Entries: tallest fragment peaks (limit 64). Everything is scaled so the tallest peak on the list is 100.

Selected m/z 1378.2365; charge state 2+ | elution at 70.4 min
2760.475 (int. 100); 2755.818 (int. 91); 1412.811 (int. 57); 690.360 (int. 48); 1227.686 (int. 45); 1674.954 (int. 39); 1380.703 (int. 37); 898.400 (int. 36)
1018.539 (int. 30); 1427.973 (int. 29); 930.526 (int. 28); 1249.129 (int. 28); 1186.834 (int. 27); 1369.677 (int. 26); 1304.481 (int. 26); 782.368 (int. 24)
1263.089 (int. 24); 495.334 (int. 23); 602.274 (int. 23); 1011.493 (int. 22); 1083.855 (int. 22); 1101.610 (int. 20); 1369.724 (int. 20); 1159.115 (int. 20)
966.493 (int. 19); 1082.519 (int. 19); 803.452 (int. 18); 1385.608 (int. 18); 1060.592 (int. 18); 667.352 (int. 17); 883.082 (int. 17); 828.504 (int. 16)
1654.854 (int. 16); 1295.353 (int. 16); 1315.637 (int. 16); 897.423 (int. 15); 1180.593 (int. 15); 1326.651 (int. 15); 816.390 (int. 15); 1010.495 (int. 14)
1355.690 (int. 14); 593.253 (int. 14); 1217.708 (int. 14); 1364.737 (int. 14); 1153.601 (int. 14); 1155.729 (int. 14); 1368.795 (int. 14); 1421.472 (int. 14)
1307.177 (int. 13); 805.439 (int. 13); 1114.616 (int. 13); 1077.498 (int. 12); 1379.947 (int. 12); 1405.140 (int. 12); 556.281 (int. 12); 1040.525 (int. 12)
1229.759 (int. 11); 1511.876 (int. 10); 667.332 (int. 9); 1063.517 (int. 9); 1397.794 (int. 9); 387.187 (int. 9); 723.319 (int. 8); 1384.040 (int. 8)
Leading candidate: LYYNLDDIAYVGKPLVDIETEALK (confidence 90%)
Formula: C128H199N27O40 | Share of listed intensity explained: 25% | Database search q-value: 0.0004 | From protein: Lipoamide acyltransferase component of branched-chain alpha-keto acid dehydrogenase complex, mitochondrial (DBT, P11182) | Precursor neutral mass: 2754.458 Da
Fragment assignments: b5 667.352, y6 690.360, b6 782.368, y7 803.452, b7 897.423, b8 1010.495, b9-H2O 1063.517, y20++ 1101.610, y11 1227.686, b11-NH3 1326.651, prec-NH3++ 1369.724, y13 1412.811, y14 1511.876, y15 1674.954

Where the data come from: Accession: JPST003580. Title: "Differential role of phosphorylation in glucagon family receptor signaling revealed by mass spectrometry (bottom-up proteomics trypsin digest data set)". The sample is from Homo sapiens. Conditions of this sample: strain: FreeStyle 293-F; material: cells; treatment: biotinylated GCGR antagonist; dose: 1 µM; time: 10 min. The sample was digested using trypsin.